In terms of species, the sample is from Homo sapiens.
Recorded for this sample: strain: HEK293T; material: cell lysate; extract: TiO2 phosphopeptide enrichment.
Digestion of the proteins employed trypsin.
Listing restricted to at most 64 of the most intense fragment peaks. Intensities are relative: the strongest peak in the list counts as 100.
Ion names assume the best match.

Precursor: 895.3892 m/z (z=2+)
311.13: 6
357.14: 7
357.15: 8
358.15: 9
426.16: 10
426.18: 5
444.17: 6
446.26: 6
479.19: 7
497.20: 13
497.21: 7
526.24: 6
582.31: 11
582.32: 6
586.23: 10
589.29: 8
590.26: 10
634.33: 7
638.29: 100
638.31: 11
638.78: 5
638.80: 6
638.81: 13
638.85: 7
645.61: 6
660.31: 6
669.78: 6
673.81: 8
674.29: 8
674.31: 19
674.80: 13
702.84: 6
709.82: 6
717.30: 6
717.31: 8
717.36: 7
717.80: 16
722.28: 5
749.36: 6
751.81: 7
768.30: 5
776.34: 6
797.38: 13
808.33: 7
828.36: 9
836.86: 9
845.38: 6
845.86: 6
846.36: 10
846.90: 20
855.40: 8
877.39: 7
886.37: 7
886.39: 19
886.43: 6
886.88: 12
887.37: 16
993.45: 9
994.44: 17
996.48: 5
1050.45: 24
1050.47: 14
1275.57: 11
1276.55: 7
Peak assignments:
  357.14 b4
  426.16 b5-H2O
  444.17 b5
  497.20 b6-H2O
  582.31 y5
  638.29 y11++
  673.81 y12++
  717.31 y13++
  808.33 b16++
  886.39 prec-H2O++
  886.88 prec-NH3++
  887.37 prec-NH3++ M+1
  993.45 y8
  1050.45 y9
  1275.57 y11
Top hit: [Gln->pyro-Glu]-QSTGSAPQGPAY[Phospho]HGVNR
Confidence: strong
Modified residues: cyclisation to pyroglutamate on the N-terminus and phosphorylation on Y12
Elemental formula: C72H109N24O28P
Cleavages seen: 7 of 16
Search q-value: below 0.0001